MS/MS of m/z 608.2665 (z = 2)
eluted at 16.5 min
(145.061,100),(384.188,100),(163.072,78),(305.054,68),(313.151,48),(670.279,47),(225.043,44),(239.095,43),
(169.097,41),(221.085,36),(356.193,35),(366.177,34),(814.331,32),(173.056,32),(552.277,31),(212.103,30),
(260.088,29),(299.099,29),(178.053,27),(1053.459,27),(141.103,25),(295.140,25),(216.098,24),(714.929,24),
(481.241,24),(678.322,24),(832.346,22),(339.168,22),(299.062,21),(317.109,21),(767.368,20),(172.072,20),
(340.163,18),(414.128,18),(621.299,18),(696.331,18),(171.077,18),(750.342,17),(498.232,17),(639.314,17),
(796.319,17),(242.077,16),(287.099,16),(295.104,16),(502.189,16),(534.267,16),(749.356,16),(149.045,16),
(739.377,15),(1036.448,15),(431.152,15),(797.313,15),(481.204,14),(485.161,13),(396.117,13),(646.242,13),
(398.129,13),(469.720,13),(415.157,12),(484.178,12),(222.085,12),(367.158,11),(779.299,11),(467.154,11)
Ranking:
1. APNTPASGANGDGS (99%)
Modified residues: none
Explained intensity: 62%
Source protein: Protease 1 (P15636)
Position in protein: 287-300
Species: Achromobacter lyticus
Precursor neutral mass: 1214.518 Da
Specificity: one end was not made by the enzyme
Residues whose order the peaks leave open: A1-P2, N3-T4, N10-D12, G13-S14
Ions assigned: 145.061 = y2-H2O, 384.188 = b4, 163.072 = y2, 313.151 = int. PNT, 169.097 = b2, 356.193 = a4, 366.177 = b4-H2O, 814.331 = y10-H2O, 173.056 = int. GD, 552.277 = b6, 212.103 = int. PN, 260.088 = y3-H2O, 1053.459 = b12, 141.103 = a2, 295.140 = int. PNT-H2O, 216.098 = int. NT, 481.241 = b5, 678.322 = b8-H2O, 832.346 = y10, 317.109 = y4-H2O, 767.368 = b9, 172.072 = int. NG, 621.299 = b7-H2O, 696.331 = b8, 750.342 = b9-NH3, 498.232 = int. PASGAN, 639.314 = b7, 287.099 = int. NGD, 502.189 = y6-H2O, 534.267 = b6-H2O, 749.356 = b9-H2O, 739.377 = a9, 431.152 = y5-H2O, 646.242 = y8-H2O, 367.158 = b4-NH3

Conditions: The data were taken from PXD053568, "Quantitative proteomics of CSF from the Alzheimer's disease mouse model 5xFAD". Sample origin: Mus musculus. The study tests how amyloid pathology in the 5xFAD Alzheimer's disease mouse model changes the cerebrospinal fluid proteome, using an improved CSF collection method. CSF from 7-month-old 5xFAD mice and wild-type littermates (n = 5 each) was analysed by label-free LC-MS/MS with both data-dependent and data-independent acquisition. Protein digestion was performed with trypsin. MS2 spectra: HCD, acquired on Q Exactive HF.